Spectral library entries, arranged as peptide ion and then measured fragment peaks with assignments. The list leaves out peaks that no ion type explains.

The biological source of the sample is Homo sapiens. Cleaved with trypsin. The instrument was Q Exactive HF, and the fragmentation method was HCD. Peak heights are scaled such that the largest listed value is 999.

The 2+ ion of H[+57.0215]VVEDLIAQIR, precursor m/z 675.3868
101.071 <186> Imm-Q
102.056 <194> Imm-E
110.072 <389> Imm-H
167.094 <999> a1
175.120 <850> y1
266.163 <705> a2
288.204 <220> y2
294.157 <739> b2
375.215 <177> b3-H2O
713.466 <180> y6
957.532 <177> y8
1056.607 <907> y9
1155.681 <399> y10
Confidence in the match: fairly confident, 85%